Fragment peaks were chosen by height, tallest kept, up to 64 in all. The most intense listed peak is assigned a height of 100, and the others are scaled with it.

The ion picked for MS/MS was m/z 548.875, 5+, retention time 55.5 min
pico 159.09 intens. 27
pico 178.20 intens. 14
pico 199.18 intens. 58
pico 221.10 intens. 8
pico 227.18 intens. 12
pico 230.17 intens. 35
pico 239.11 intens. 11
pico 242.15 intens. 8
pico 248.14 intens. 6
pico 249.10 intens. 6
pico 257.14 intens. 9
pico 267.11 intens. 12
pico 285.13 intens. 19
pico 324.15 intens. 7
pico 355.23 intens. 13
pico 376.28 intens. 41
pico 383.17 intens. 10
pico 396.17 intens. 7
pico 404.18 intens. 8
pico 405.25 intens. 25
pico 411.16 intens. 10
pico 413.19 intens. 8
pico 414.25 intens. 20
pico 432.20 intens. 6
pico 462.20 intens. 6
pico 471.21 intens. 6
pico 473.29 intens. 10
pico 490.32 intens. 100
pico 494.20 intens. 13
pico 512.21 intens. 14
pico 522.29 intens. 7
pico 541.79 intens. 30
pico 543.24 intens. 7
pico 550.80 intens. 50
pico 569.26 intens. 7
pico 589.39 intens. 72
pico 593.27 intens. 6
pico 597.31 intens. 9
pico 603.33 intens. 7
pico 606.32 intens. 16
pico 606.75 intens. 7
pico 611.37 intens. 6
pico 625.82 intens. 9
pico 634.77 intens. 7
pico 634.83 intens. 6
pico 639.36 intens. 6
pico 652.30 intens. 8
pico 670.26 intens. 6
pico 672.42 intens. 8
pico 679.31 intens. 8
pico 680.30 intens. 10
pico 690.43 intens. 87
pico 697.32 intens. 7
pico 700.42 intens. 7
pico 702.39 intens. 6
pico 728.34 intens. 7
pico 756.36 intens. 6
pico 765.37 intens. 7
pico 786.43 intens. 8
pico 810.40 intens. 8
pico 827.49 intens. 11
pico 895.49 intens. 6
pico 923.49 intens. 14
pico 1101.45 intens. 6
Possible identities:
1. LIQFHFHWGSSDGQGSEHTVNK(tmt): secure
Elemental formula: C120[13C]4H179N34[15N]O36 | Monoisotopic mass: 2739.3357 Da | Bond coverage: 13 of 21 | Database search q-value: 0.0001 | Stretches of unproven order: F4-H5, W8-D12, G13-Q14, S16-E17
Peak labels: imm(W) at 159.09; a2 at 199.18; int HT-H2O at 221.10; b2 at 227.18; cleaved tag at 230.17; int HT at 239.11; int IQ at 242.15; int EH-H2O at 249.10; int FH-CO at 257.14; int EH at 267.11; int FH at 285.13; int HW at 324.15; b3 at 355.23; y1 at 376.28; y5-H2O++ at 405.25; int GSEH at 411.16; int QFH at 413.19; y5++ at 414.25; int FHF at 432.20; int FHW at 471.21; y2-NH3 at 473.29; y2 at 490.32; y7++ at 522.29; y8-H2O++ at 541.79; y8++ at 550.80; int FHFH at 569.26; y3 at 589.39; y9-NH3++ at 606.32; a5 at 611.37; y10-NH3++ at 634.83; b5 at 639.36; y4-H2O at 672.42; y4 at 690.43; b12++ at 728.34; b6 at 786.43; y5 at 827.49; a7 at 895.49; b7 at 923.49

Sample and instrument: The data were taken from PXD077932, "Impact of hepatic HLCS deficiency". The sample material stems from Mus musculus. Liver lysed in 8 M urea/TEAB, digested with LysC and trypsin, TMT 10-plex labelled, basic pH reverse-phase fractionation into 24 fractions, each run 2 h on Easy nLC 1200 with Orbitrap Fusion Lumos, HCD MS2. The sample: run type: fraction series; material: liver; genotype: Hlcs floxed; time: 24 h fasted; tmt mix: eGFP-injected control and iCre-injected Hlcs liver knockout; fraction: 8. The digestion used trypsin. Precursors were fragmented using HCD; instrument: Orbitrap Fusion Lumos.